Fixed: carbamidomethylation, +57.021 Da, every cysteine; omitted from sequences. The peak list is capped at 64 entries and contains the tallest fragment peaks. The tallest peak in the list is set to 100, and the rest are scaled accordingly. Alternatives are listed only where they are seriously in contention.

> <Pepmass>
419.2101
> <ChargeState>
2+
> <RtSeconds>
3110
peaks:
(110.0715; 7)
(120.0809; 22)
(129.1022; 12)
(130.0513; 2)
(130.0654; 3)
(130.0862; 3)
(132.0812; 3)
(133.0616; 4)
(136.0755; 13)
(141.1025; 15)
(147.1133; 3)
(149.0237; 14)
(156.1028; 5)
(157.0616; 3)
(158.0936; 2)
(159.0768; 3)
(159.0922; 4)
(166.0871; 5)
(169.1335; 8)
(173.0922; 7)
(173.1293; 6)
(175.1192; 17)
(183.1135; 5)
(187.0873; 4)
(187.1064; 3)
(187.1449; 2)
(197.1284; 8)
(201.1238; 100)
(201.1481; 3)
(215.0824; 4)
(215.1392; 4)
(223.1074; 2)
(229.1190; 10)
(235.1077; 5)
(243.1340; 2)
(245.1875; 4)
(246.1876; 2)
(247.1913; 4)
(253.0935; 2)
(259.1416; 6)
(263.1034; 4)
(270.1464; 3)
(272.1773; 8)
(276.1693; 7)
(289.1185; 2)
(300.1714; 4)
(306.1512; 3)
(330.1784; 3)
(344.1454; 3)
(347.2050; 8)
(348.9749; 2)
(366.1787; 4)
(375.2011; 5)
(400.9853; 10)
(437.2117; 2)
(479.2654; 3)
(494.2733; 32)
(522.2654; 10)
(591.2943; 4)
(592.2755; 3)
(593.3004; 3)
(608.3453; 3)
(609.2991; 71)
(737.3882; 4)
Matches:
1. DIDFATR [98%]
Mods: none
Formula: C36H56N10O13
Theoretical neutral mass: 836.4028 Da
Bond coverage: 5 of 6
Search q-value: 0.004
Taxon: Danio rerio
Precursor neutral mass: 836.406 Da
Specificity: one end was not made by the enzyme
Order taken from the database: D1-I2
Peak labels:
201.1238 a2
609.2991 y5
494.2733 y4
120.0809 F immonium
175.1192 y1
229.1190 b2
347.2050 y3
173.0922 AT internal
276.1693 y2
259.1416 y2-NH3
235.1077 DF-CO internal
263.1034 DF internal
591.2943 y5-H2O
330.1784 y3-NH3
344.1454 b3
592.2755 y5-NH3
158.0936 y1-NH3

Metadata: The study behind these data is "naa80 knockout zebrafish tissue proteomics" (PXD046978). Derived from Danio rerio. Sample details: material: gut; genotype: wild type. Protein digestion was performed with trypsin. MS instrument: Orbitrap Exploris 480 | fragmentation: HCD.